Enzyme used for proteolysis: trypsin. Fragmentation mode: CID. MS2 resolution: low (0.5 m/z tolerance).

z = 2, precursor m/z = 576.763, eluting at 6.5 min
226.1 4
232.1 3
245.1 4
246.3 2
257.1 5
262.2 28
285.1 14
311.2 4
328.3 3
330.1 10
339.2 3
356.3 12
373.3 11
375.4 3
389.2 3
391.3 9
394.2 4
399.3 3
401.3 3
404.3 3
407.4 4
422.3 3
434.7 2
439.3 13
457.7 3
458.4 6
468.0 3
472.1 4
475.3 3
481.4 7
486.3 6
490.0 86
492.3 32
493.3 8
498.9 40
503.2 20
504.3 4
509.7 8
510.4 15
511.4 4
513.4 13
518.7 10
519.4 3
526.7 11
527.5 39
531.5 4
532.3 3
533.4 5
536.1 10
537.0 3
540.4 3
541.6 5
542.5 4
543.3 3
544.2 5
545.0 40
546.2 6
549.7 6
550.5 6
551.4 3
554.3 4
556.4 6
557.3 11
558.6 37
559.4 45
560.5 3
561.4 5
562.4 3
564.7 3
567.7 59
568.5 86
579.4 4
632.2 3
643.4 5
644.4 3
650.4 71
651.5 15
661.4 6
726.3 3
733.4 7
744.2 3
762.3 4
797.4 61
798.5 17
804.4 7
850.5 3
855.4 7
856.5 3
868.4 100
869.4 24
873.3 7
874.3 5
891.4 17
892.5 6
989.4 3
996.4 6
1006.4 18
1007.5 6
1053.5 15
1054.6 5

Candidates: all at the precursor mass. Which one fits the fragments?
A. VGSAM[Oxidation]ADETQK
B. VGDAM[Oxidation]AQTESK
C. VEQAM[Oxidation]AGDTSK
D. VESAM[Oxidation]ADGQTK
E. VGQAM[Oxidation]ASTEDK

Option: E; peptide: VGQAM[Oxidation]ASTEDK. Counting the matched b and y ions gives 6 for A, 7 for B, 3 for C, 3 for D and 20 for E.

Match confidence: very high
Marked peaks:
m/z 262.2: y2
m/z 391.3: y3
m/z 492.3: y4
m/z 650.4: y6
m/z 797.4: y7
m/z 868.4: y8
m/z 996.4: y9
m/z 498.9: y9++
m/z 1053.5: y10
m/z 527.5: y10++
m/z 285.1: b3
m/z 356.3: b4
m/z 503.2: b5
m/z 661.4: b7
m/z 762.3: b8
m/z 891.4: b9
m/z 1006.4: b10
m/z 373.3: y3-H2O
m/z 561.4: y5-H2O
m/z 850.5: y8-H2O
m/z 339.2: b4-NH3
m/z 486.3: b5-NH3
m/z 556.4: b6-H2O
m/z 557.3: b6-NH3
m/z 643.4: b7-H2O
m/z 873.3: b9-H2O
m/z 257.1: a3
m/z 328.3: a4
m/z 567.7: prec-H2O++
m/z 493.3: y4 isotope
m/z 504.3: b5 isotope
m/z 651.5: y6 isotope
m/z 798.5: y7 isotope
m/z 869.4: y8 isotope
m/z 892.5: b9 isotope
m/z 1007.5: b10 isotope
m/z 1054.6: y10 isotope